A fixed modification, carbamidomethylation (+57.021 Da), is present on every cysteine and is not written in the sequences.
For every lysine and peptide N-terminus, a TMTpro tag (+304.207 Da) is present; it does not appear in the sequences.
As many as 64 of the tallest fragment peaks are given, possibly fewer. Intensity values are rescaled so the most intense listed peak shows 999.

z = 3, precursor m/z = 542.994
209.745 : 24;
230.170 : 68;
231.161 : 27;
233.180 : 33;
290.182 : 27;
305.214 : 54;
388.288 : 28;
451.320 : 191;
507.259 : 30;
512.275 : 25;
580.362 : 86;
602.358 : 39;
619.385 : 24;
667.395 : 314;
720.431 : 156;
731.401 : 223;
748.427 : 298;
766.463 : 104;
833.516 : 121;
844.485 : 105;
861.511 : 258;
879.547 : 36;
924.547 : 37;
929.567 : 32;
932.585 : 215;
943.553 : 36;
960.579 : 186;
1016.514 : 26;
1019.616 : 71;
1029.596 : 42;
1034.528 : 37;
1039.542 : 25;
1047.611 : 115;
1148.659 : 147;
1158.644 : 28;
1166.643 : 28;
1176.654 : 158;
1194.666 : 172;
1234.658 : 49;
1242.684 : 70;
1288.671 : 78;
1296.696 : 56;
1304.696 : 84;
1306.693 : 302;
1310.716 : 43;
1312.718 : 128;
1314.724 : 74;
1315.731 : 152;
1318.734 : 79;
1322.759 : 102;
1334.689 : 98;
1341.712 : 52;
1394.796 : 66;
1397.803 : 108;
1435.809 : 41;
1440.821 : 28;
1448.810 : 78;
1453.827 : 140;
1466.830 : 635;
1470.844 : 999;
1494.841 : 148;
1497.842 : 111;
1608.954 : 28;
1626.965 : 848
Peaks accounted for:
451.320 y1 +K
580.362 y2 +E
667.395 y3 +S
766.463 y4 +V
879.547 y5 +I
231.161 b1 2+ +R
619.385 b3 +AS
748.427 b4 +E
861.511 b5 +I
960.579 b6 +V
1047.611 b7 +S
1176.654 b8 +E
602.358 b3-NH3
731.401 b4-NH3
844.485 b5-NH3
943.553 b6-NH3
1029.596 b7-H2O
1158.644 b8-H2O
720.431 a4
833.516 a5
932.585 a6
1019.616 a7
1148.659 a8
1626.965 prec
305.214 cleaved tag
ID: RASEIVSEK (confident)
Matched intensity: 47% | Bond coverage: 7 of 8 | Protein match: Nebulette isoform X1 (NEBL, A0A9F2NVJ8) | Protein's organism: Python bivittatus | Precursor neutral mass: 1625.960 Da | Order not shown by the fragments: A2-S3

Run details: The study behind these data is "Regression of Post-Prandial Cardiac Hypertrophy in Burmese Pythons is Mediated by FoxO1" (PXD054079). Material from Python bivittatus was analysed. Sample conditions: material: heart ventricle tissue; mixed: pooled feeding timepoints (TMT multiplex). Proteins were cut into peptides with trypsin. Data acquired on Q Exactive HF-X. Peaks come from MaxQuant's processed lists, in which most multiply charged fragments are given as 1+.